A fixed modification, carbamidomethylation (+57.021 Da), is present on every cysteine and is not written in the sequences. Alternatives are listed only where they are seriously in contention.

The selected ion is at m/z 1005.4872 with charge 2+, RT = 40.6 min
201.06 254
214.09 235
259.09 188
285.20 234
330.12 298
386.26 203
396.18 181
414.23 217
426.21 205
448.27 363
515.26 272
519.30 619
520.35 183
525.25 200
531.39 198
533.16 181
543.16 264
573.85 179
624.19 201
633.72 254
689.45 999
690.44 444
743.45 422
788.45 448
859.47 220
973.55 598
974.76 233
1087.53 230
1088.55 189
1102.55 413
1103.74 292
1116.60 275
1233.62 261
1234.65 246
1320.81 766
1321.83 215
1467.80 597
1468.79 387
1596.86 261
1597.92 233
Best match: GGVAEEFSMENAVGIAAMVK [very high]
PTMs: none
Theoretical neutral mass: 2008.9598 Da
Precursor error: +0.0 ppm
Backbone bonds with an ion: 13 of 19
Neutral mass: 2008.960 Da
Order taken from the database: G1-V3, G14-I15, A17-K20
Assigned peaks: {"y7": 689.45, "y13": 1320.81, "y5": 519.30, "y10": 973.55, "y14": 1467.80, "y8": 788.45, "y7 isotope": 690.44, "y11": 1102.55, "y14 isotope": 1468.79, "y4": 448.27, "y11 isotope": 1103.74, "a6": 515.26, "b6": 543.16, "y15": 1596.86, "y12": 1233.62, "y12 isotope": 1234.65, "b3": 214.09, "b4": 285.20, "y15 isotope": 1597.92, "y9": 859.47, "b5": 414.23, "y13 isotope": 1321.83, "a5": 386.26, "b6-H2O": 525.25, "y5 isotope": 520.35, "b5-H2O": 396.18}

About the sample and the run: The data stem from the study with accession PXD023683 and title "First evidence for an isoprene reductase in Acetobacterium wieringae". An anaerobic enrichment culture dominated by Acetobacterium wieringae (with a minor Comamonas sp.) was grown on H2/bicarbonate with or without isoprene to find proteins involved in isoprene reduction to methylbutene. Label-free comparative metaproteomics of replicate cultures from both conditions was combined with metagenome-assembled genomes. Sample details: organism: enrichment culture (Acetobacterium wieringae and Comamonas sp.); material: cells; medium: H2/bicarbonate minimal medium; treatment: isoprene; time: 10 days. Proteins were subjected to digestion with trypsin. Spectra were recorded on Orbitrap Fusion Lumos using HCD fragmentation. Expect fragment mass errors of up to 0.5 m/z.